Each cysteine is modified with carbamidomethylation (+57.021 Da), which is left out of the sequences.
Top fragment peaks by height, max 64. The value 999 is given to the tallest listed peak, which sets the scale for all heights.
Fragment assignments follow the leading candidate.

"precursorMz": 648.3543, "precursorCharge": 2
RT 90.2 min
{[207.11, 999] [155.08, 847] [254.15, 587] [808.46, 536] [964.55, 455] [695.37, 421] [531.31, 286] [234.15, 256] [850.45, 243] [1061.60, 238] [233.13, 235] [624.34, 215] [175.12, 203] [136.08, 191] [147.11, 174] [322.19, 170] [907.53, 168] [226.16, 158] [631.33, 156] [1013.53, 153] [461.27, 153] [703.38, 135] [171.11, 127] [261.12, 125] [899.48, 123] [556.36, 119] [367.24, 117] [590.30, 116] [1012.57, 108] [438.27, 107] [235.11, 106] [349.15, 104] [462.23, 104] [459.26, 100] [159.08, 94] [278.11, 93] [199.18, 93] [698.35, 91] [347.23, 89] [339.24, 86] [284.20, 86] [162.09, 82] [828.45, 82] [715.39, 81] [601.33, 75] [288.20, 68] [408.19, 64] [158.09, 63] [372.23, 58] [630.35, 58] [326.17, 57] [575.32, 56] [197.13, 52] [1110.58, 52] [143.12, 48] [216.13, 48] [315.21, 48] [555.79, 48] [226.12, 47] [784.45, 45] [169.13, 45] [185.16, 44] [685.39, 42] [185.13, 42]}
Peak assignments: y1 +K 147.11; y2 +S 234.15; y3 +I 347.23; y4 +N 461.27; y5 +Y 624.34; y6 +A 695.37; y7 +L 808.46; y8 +V 907.53; y9 +G 964.55; y10 +P 1061.60; y10^2 531.31; b2 +SF 235.11; y2-H2O 216.13; a2 207.11; internal-PG 155.08; internal-LA 185.13; internal-PGV 254.15; internal-YN 278.11; internal-VLA 284.20; internal-AYN 349.15; internal-PGVL 367.24; internal-PGVLA 438.27; imm. Y 136.08
Call: SFPGVLAYNISK (prob. 0.99)
Modifications: none | Taxon: Bombyx mori | Observed mass: 1294.694 Da | Residues whose order the peaks leave open: S1-F2
Likely co-fragmented peptide: DAPYFLMSGPAK, 2+, precursor 648.82. Ions: y3 315.21; y4 372.23; y5 459.26; y6 590.30; y7 703.38; y8 850.45

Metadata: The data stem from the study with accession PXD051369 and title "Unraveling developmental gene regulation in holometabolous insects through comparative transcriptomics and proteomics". The sample material stems from Bombyx mori. Recorded for this sample: material: whole animal; time: pupa, day 3 post-pupation; stage: pupa. Digestion of the proteins employed trypsin. For these measurements the instrument was Orbitrap Exploris 480 and fragmentation was done by HCD.